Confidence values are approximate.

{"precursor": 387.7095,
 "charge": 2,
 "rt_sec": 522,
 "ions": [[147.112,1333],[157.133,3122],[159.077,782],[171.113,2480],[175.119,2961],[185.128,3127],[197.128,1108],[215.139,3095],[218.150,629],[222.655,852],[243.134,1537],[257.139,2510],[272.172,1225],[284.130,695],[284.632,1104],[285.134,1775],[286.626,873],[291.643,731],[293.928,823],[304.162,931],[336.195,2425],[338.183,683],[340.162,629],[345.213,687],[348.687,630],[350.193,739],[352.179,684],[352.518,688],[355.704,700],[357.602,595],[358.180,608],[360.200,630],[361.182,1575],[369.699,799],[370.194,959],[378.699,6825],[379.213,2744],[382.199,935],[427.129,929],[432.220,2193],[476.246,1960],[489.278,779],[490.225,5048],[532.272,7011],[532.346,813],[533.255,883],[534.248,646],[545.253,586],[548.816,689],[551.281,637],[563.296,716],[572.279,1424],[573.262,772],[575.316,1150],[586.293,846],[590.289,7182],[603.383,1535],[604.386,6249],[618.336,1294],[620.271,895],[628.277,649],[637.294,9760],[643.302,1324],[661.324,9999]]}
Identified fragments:
a2: 157.133
y1: 175.119
b2: 185.128
y2: 304.162
precursor-H2O++: 378.699
y4: 476.246
y5-H2O: 572.279
y5-NH3: 573.262
y5: 590.289
y6: 661.324
Best hit: IANTAER
How sure: about even, 50%
Could also be: LAGTAGQ[Deamidated]R (less likely, 25%)
Different peptides fit this precursor.
Measured neutral mass: 773.404 Da

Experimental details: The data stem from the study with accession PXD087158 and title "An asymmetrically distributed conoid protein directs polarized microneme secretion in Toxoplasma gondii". The sample comes from Toxoplasma gondii ME49. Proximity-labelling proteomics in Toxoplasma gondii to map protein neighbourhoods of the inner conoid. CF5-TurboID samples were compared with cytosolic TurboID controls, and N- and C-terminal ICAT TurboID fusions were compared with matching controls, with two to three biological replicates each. Experimental condition: extract: streptavidin enrichment of biotinylated proteins, in-gel tryptic digest. Protease: trypsin.